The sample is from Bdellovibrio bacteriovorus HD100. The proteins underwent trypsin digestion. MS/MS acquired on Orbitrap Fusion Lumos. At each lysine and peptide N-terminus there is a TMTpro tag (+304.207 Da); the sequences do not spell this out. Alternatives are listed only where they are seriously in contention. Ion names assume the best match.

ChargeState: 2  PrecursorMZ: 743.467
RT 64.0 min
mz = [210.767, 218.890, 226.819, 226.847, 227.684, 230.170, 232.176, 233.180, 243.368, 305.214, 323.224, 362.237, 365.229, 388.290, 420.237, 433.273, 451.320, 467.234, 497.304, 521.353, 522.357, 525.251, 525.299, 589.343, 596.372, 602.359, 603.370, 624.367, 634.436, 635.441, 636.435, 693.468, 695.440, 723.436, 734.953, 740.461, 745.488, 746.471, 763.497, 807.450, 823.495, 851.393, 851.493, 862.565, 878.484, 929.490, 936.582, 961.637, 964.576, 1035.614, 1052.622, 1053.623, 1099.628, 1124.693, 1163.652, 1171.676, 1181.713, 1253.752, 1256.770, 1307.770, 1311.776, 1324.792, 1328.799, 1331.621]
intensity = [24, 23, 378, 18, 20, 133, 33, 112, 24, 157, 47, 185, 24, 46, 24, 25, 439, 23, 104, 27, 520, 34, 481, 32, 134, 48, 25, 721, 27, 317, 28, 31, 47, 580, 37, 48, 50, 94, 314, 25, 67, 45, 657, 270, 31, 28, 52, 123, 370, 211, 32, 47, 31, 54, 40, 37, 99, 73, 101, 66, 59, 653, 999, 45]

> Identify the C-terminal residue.
Residue: lysine (K).

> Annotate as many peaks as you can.
305.214	whole tag
362.237	b1+
451.320	y1+
497.304	a2+
522.357	y2+
525.299	b2+
596.372	a3+
624.367	b3+
635.441	y3+
695.440	a4+
723.436	b4+
734.953	precursor-NH3++
745.488	y4-H2O+
746.471	y4-NH3+
763.497	y4+
823.495	a5+
851.493	b5+
862.565	y5+
936.582	a6+
961.637	y6+
964.576	b6+
1035.614	b7+
1124.693	y7+

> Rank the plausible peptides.
GYVVQIAK
Conf.: confident

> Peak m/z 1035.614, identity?
m/z 1035.614, ion b7+, the first 7 residues (GYVVQIA), charge 1+.

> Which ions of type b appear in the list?
b1, b2, b3, b4, b5, b6 and b7.

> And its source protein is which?
J domain-containing protein (Bd3790, Q6MGX9), residues 178 to 185.

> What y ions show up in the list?
y1, y2, y3, y4, y5, y6 and y7.